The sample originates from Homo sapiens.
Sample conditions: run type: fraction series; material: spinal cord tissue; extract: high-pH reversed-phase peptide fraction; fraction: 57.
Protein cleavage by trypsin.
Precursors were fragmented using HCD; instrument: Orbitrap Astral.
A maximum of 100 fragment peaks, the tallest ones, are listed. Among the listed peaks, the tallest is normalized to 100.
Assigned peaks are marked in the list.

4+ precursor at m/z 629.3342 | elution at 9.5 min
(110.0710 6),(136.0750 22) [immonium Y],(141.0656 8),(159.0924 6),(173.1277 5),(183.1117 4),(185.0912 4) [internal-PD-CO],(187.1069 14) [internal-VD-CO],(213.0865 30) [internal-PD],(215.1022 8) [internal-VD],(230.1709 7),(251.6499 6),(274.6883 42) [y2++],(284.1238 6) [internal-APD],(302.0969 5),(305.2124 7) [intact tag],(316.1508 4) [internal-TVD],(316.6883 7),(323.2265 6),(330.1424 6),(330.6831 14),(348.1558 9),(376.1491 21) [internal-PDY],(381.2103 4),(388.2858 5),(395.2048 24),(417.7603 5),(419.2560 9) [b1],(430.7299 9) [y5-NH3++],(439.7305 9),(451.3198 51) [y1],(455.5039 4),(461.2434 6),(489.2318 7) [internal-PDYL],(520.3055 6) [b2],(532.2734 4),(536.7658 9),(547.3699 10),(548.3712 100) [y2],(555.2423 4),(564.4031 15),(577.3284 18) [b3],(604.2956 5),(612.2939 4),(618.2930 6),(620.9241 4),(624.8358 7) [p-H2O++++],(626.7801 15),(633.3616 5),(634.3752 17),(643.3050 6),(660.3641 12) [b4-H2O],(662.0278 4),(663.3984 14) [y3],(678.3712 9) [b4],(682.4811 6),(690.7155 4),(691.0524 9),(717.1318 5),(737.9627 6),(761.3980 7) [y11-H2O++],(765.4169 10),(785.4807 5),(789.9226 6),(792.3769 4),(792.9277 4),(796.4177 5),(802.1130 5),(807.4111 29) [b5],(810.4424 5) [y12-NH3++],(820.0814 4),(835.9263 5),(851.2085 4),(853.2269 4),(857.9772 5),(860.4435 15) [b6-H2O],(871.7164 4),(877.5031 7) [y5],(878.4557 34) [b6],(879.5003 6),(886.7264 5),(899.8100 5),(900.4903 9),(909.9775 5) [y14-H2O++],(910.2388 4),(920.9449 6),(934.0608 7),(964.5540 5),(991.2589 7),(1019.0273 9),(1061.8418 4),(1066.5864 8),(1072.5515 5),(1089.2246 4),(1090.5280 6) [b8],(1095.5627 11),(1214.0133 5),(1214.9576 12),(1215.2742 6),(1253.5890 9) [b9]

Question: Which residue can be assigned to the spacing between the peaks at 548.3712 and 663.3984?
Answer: Gap: 115.0272 | Match: aspartate (D) | Residue mass: 115.0269

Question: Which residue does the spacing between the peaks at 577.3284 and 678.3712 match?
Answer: The match is threonine (T): gap 101.0428, residue mass 101.0477.

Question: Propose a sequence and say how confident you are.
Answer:
* [TMTpro]-NTGTEAPDYLATVDVDPK[TMTpro]	high

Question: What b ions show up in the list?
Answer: b1, b2, b3, b4, b5, b6, b8 and b9.

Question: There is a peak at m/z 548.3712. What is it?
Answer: m/z 548.3712 is assigned as y2, that is, the last 2 residues (PK), charge 1+.